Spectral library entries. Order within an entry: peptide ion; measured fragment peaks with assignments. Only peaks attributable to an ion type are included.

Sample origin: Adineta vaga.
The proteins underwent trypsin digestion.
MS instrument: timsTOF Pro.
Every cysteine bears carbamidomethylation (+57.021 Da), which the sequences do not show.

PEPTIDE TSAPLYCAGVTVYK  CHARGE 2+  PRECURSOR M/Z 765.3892
mass=310.176;height=14 (y2)
mass=374.209;height=11 (internal PLY)
mass=442.268;height=6 (a5)
mass=470.257;height=17 (b5)
mass=510.290;height=9 (y4)
mass=633.328;height=9 (b6)
mass=635.829;height=100 (y11²⁺)
mass=666.377;height=20 (y6)
mass=671.350;height=30 (y12²⁺)
mass=737.419;height=22 (y7)
mass=897.451;height=33 (y8)
mass=1060.515;height=49 (y9)
mass=1270.653;height=11 (y11)
How sure: secure

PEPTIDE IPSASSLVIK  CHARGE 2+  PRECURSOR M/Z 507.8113
mass=359.267;height=7 (y3)
mass=387.226;height=4 (internal SSLV)
mass=451.273;height=61 (y9²⁺)
mass=472.349;height=8 (y4)
mass=515.283;height=4 (a6)
mass=525.264;height=10 (b6-H2O)
mass=543.281;height=16 (b6)
mass=559.383;height=9 (y5)
mass=628.369;height=4 (a7)
mass=646.412;height=10 (y6)
mass=656.362;height=5 (b7)
mass=717.450;height=34 (y7)
mass=755.429;height=9 (b8)
mass=786.474;height=9 (y8-H2O)
mass=804.483;height=100 (y8)
mass=901.533;height=28 (y9)
How sure: secure